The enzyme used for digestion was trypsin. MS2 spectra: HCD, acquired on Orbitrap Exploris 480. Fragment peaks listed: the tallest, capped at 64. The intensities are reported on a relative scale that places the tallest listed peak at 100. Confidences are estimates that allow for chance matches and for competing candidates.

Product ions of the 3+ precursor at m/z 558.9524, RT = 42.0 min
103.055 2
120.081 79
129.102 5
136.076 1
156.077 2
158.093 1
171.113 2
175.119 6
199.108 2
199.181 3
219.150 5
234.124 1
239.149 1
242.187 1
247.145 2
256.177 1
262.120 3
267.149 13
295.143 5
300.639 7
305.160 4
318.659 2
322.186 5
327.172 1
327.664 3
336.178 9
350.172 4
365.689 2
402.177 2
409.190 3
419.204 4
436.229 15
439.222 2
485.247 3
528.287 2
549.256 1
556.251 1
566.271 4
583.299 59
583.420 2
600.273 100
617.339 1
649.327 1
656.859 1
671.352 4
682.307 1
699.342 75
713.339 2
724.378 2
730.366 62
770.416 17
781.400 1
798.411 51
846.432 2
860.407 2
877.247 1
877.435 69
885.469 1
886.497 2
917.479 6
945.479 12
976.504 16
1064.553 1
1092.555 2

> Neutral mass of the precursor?
1673.835 Da, the result of (m/z minus 1.00728) times 3.

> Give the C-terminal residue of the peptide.
Arginine, i.e. R.

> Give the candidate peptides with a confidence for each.
1. VRDNDVVFFFNFR, very high

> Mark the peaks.
- 120.081: b2-NH3²⁺
- 158.093: y1-NH3
- 175.119: y1
- 219.150: int. VF-CO
- 234.124: b4-H2O²⁺
- 239.149: b2-NH3
- 247.145: int. VF
- 256.177: b2
- 262.120: int. FN
- 267.149: int. FF-CO
- 295.143: int. FF
- 300.639: b5²⁺
- 305.160: y2-NH3
- 322.186: y2
- 350.172: b6²⁺
- 365.689: y5²⁺
- 409.190: int. FFN
- 419.204: y3-NH3
- 436.229: y3
- 439.222: y6²⁺
- 485.247: b4
- 566.271: y4-NH3
- 583.299: y4
- 600.273: b5
- 671.352: a6
- 699.342: b6
- 713.339: y5-NH3
- 730.366: y5
- 770.416: a7
- 798.411: b7
- 860.407: y6-NH3
- 877.435: y6
- 917.479: a8
- 945.479: b8
- 976.504: y7
- 1064.553: a9
- 1092.555: b9